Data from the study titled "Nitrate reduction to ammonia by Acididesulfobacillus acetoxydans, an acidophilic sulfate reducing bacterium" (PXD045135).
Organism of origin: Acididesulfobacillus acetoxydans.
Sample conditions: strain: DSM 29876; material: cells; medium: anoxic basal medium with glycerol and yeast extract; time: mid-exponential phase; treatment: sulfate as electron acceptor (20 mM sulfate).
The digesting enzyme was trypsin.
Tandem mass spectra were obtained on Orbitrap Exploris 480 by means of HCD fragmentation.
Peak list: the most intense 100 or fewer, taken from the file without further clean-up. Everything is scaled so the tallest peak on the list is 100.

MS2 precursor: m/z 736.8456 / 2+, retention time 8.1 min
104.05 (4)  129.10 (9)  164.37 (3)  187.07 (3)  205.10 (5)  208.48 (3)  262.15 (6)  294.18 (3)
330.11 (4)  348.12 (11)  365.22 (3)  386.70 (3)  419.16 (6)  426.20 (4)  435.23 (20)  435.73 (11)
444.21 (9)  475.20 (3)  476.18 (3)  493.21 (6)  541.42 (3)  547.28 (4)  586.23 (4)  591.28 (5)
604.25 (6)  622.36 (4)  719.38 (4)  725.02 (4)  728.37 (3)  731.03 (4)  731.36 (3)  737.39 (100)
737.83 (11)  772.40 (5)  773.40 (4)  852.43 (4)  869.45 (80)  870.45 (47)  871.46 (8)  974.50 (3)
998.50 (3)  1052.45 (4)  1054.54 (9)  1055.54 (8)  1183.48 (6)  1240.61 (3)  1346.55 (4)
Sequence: MTDAGQPPQAEATR
Certainty: confident
Explained intensity: 55% | Backbone bonds with an ion: 7 of 13 | Taxon: Acididesulfobacillus acetoxydans | Precursor neutral mass: 1471.677 Da
What each peak is: 869.45 = y8; 870.45 = y8 isotope; 435.23 = y8++; 348.12 = b3; 435.73 = y8++ isotope; 1054.54 = y10; 1055.54 = y10 isotope; 871.46 = y8 2nd isotope; 419.16 = b4; 604.25 = b6; 772.40 = y7; 205.10 = a2; 773.40 = y7 isotope; 104.05 = immonium M; 852.43 = y8-NH3; 586.23 = b6-H2O; 426.20 = internal-PQAE; 547.28 = y5; 330.11 = b3-H2O; 187.07 = internal-DA; 386.70 = y7++; 476.18 = b5; 1240.61 = y12